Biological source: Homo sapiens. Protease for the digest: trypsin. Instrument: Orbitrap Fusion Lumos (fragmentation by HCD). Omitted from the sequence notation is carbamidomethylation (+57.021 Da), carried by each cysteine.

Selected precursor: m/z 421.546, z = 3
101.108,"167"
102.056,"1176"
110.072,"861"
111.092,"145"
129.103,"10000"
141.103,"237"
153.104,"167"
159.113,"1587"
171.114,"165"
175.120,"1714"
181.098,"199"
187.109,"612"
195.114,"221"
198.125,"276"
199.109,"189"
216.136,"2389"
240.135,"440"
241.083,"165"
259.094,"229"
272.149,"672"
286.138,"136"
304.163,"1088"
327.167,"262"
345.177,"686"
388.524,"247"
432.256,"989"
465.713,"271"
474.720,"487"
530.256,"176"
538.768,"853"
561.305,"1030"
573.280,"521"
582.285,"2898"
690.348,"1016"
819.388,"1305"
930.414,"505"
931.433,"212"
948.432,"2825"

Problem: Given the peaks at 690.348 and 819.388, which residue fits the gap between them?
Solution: For a gap of 129.040, the match is glutamate (E), with residue mass 129.043.

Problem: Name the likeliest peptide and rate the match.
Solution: VSKEEEEKER
Est. probability: 99%

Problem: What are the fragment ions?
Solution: {"y9²⁺": 582.285, "y7": 948.432, "int(SK)": 216.136, "y1": 175.120, "a2": 159.113, "y6": 819.388, "immonium E": 102.056, "y2": 304.163, "y4": 561.305, "y5": 690.348, "y3": 432.256, "y8²⁺": 538.768, "int(SKE)": 345.177, "y4-H2O²⁺": 272.149, "b2": 187.109, "y7-H2O": 930.414, "y7²⁺": 474.720, "int(SK-H2O)": 198.125, "y7-H2O²⁺": 465.713, "int(SKE-H2O)": 327.167, "y9³⁺": 388.524, "int(EE)": 259.094, "y8-NH3²⁺": 530.256, "immonium K": 101.108, "int(EE-H2O)": 241.083}